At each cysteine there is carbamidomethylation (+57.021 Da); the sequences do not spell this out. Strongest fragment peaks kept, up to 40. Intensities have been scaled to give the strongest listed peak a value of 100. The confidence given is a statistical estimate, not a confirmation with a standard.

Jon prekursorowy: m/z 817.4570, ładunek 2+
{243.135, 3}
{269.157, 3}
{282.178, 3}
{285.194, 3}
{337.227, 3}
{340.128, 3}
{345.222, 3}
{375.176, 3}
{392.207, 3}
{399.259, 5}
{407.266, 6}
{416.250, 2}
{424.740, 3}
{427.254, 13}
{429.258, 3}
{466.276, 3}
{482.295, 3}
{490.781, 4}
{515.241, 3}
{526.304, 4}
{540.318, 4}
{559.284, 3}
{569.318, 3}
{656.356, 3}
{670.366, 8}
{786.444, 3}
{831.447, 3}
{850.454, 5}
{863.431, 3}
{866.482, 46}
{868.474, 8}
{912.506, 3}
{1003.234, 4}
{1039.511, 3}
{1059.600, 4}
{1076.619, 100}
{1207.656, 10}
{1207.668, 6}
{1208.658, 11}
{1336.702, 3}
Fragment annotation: 345.222: y3; 569.318: y5; 670.366: y6; 866.482: y8; 1076.619: y10; 1207.656: y11; 1336.702: y12; 427.254: b4; 424.740: y8-H2O²⁺; 1059.600: y10-NH3; 399.259: a4; 243.135: LE internal; 407.266: PLPV internal; 1208.658: y11 isotope
Peptide call: ALLEMPLPVTHSAVR
Confidence: 0.99
Formula: C73H124N20O20S
Mass error: -1.7 ppm
Share of listed intensity explained: 70%
From protein: Pregnancy zone protein (Pzp, Q61838)
Location: 1121-1135
Protein's organism: Mus musculus
Observed mass: 1632.899 Da
Residues whose order the peaks leave open: A1-L3, P6-L7, P8-V9, H11-S12, A13-R15

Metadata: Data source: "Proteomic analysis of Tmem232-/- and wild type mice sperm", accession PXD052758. The sample under study is from Mus musculus. Proteins were digested with trypsin. The mass spectrometer used for acquisition was timsTOF Pro. Processing: isotope clusters collapsed and converted to charge 1; other peaks left as measured.